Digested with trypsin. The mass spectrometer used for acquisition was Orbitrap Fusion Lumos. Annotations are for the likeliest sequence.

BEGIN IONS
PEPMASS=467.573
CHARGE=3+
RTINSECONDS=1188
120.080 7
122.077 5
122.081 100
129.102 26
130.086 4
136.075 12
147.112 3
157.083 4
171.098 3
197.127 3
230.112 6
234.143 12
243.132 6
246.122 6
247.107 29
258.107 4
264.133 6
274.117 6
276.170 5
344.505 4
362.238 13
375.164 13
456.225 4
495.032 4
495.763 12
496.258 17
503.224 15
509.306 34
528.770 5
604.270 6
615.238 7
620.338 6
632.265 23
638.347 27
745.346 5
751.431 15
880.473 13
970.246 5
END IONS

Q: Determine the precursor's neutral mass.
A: The neutral mass is 1399.697 Da, from (m/z − 1.00728) × 3.

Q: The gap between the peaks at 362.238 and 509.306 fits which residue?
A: The spacing comes out at 147.068. That corresponds to phenylalanine (F), residue mass 147.068.

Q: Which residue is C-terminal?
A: K = lysine.

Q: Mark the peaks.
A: [(120.08, "imm(F)"), (129.10, "y1-H2O"), (130.09, "y1-NH3"), (136.08, "imm(Y)"), (147.11, "y1"), (230.11, "internal TQ"), (234.14, "y2"), (243.13, "internal EL"), (258.11, "internal QE"), (264.13, "a2"), (274.12, "b2-H2O"), (276.17, "internal FK"), (362.24, "y3"), (375.16, "b3-H2O"), (495.76, "y8-H2O^2+"), (496.26, "y8-NH3^2+"), (503.22, "b4-H2O"), (509.31, "y4"), (620.34, "y5-H2O"), (632.27, "b5-H2O"), (638.35, "y5"), (745.35, "b6-H2O"), (751.43, "y6"), (880.47, "y7")]

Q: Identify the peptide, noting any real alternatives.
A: QYTQELEFKSK
Probability: 0.99

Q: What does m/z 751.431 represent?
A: m/z 751.431: y6, the last 6 residues (LEFKSK), charge 1+.